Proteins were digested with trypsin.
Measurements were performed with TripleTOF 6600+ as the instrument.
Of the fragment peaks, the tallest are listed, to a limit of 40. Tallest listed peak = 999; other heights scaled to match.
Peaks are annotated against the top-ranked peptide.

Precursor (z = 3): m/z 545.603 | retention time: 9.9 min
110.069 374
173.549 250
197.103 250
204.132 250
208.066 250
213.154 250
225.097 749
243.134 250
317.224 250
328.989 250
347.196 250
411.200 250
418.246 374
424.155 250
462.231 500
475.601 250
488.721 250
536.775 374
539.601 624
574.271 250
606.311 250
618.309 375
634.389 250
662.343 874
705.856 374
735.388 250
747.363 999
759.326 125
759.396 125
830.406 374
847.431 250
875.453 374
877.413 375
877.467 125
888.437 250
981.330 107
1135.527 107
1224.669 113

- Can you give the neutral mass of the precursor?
  1633.787 Da; that is (m/z − 1.00728) times 3.

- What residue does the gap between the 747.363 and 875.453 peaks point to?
  The residue mass of lysine (K) is 128.095, which matches the gap of 128.090.

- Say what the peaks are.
  110.069 -> imm H | 197.103 -> a2 | 225.097 -> b2 | 411.200 -> b4 | 418.246 -> y4 | 539.601 -> parent-H2O³⁺ | 574.271 -> b5 | 618.309 -> y6 | 662.343 -> y11²⁺ | 705.856 -> y12²⁺ | 747.363 -> y7 | 875.453 -> y8 | 888.437 -> b7

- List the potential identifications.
  SHSVYWKEEAAATR
Confidence in the match: 0.99
Could also be: none found

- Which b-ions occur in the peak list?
  b2, b4, b5 and b7.